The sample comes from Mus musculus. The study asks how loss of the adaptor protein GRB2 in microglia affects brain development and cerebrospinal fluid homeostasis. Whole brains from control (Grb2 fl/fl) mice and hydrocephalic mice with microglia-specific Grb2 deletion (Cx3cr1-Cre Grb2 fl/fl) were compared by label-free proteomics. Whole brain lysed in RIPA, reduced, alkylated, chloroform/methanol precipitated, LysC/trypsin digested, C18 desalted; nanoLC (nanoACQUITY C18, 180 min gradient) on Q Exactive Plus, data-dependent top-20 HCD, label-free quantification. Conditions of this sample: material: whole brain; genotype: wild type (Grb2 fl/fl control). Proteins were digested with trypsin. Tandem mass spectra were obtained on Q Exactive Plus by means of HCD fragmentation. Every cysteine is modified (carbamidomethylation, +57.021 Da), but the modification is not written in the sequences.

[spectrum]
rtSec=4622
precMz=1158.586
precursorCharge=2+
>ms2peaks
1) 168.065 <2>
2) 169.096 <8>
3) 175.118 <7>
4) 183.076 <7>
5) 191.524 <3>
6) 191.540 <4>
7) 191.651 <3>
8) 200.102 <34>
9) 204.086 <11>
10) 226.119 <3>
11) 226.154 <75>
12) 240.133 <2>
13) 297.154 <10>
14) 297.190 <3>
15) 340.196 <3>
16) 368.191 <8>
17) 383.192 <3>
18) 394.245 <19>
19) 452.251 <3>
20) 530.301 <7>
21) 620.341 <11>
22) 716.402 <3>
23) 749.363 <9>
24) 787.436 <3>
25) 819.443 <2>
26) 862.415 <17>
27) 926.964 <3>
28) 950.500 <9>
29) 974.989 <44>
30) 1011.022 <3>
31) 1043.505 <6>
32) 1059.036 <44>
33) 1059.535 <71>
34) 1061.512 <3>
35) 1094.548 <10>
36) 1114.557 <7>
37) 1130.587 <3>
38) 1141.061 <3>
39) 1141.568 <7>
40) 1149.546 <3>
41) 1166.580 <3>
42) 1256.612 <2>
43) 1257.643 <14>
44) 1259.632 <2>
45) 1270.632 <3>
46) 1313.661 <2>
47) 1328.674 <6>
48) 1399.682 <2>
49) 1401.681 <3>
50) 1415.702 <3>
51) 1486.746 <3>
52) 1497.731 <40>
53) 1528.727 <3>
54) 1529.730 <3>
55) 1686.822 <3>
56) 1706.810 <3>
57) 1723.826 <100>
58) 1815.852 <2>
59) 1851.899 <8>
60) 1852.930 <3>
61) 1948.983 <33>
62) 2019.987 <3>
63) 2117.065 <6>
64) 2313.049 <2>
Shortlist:
1) AQPAPKPEPSFSEYASVQVQR | 0.99
Modified residues: none
Monoisotopic mass: 2315.1546 Da
Intensity explained: 84%
Cleavages seen: 13 of 20
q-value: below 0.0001
Stretches of unproven order: A1-Q2, P7-E8, P9-S10, S12-E13, S16-V17, Q18-Q20
Fragment matches: {"1723.826": "y15", "226.154": "PK internal", "1059.535": "y19 2+ iso1", "1059.036": "y19 2+", "974.989": "y17 2+", "1497.731": "y13", "200.102": "b2", "1948.983": "y17", "394.245": "PAPK internal", "862.415": "y15 2+", "620.341": "PAPKPE internal", "297.154": "b3", "749.363": "y13 2+", "950.500": "y8", "1851.899": "y16", "368.191": "b4", "169.096": "PA internal", "175.118": "y1", "530.301": "y4", "183.076": "b2-NH3", "1114.557": "y20-NH3 2+", "2117.065": "y19", "2019.987": "y18", "1166.580": "y10", "452.251": "PKPE internal", "297.190": "APK internal", "787.436": "y7", "226.119": "QP internal", "1706.810": "y15-NH3", "1529.730": "b14", "716.402": "y6", "340.196": "a4", "1149.546": "y10-NH3", "1313.661": "y11", "819.443": "b8"}